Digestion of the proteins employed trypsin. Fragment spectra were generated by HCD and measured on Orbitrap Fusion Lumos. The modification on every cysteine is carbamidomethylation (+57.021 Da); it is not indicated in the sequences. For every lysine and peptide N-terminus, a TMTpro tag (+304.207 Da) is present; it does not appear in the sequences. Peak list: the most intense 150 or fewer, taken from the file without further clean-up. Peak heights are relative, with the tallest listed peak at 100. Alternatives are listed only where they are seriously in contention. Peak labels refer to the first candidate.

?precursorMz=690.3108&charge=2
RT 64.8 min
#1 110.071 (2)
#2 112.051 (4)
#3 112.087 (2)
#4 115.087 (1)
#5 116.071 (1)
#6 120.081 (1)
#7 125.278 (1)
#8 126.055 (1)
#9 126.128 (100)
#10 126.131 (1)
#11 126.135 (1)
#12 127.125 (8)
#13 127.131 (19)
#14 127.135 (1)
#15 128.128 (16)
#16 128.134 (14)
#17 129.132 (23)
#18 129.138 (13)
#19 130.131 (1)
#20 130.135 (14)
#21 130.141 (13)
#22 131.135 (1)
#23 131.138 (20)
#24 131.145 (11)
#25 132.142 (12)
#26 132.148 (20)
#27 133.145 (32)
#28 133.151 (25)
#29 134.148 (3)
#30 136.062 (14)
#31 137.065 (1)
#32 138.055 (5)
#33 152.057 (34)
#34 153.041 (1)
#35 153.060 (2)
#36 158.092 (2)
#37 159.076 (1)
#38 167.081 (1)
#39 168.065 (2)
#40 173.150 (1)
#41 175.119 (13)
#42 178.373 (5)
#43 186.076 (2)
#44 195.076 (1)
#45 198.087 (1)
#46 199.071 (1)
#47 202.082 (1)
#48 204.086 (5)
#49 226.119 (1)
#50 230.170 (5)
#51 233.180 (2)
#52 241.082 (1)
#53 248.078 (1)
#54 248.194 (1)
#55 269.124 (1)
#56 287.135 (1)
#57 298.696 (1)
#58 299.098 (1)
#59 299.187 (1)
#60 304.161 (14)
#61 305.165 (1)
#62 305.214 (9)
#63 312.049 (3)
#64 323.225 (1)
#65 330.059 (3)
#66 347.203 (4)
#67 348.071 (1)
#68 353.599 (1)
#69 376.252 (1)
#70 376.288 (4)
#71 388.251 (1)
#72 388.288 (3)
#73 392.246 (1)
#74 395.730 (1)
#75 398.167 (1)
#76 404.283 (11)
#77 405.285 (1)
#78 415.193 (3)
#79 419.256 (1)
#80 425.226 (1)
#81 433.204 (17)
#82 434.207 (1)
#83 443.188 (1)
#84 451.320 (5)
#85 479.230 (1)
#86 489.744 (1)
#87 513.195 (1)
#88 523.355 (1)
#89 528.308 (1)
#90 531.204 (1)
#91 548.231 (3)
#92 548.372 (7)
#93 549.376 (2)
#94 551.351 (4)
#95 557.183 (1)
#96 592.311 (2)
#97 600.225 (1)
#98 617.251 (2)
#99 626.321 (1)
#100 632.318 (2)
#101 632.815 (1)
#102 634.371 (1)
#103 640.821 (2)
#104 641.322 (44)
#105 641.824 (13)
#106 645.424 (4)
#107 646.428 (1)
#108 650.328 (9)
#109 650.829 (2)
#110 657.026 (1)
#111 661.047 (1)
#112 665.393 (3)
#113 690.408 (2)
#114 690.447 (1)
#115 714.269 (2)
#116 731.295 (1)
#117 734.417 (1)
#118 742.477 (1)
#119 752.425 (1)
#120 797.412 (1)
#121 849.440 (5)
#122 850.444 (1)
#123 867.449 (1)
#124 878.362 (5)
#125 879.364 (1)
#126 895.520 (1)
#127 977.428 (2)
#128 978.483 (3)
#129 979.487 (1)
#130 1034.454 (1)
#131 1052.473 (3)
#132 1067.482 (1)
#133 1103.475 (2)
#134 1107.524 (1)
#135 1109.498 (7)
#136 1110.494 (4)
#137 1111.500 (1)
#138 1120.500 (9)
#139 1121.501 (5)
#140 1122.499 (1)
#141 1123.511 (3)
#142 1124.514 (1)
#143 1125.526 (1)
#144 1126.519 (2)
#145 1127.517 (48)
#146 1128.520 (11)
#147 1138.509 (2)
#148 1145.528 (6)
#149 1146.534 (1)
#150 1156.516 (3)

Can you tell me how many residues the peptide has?
Its length is 8 residues.

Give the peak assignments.
112.087	imm(R-NH3)
120.081	imm(F)
126.128	tag reporter
126.131	tag reporter
126.135	tag reporter
127.125	tag reporter
127.131	tag reporter
127.135	tag reporter
128.128	tag reporter
128.134	tag reporter
129.132	tag reporter
129.138	tag reporter
130.131	tag reporter
130.135	tag reporter
130.141	tag reporter
131.135	tag reporter
131.138	tag reporter
131.145	tag reporter
132.142	tag reporter
132.148	tag reporter
133.145	tag reporter
133.151	tag reporter
134.148	tag reporter
158.092	y1-NH3+
175.119	y1+
287.135	y2-NH3+
304.161	y2+
305.165	y2+ M+1
305.214	tag ion
376.288	a1+
404.283	b1+
405.285	b1+ M+1
415.193	y3-H2O+
433.204	y3+
434.207	y3+ M+1
523.355	a2+
531.204	y4-NH3+
548.231	y4+
551.351	b2+
617.251	y5-H3PO4+
641.322	prec-H3PO4++
641.824	prec-H3PO4++ M+1
665.393	b3+
731.295	y6-H3PO4+
734.417	b4-H3PO4+
849.440	b5-H3PO4+
850.444	b5-H3PO4+ M+1
878.362	y7-H3PO4+
879.364	y7-H3PO4+ M+1
978.483	b6-H3PO4+
979.487	b6-H3PO4+ M+1
1107.524	b7-H3PO4+

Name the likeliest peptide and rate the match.
VFNS[Phospho]DEER
ID confidence: confident, 99%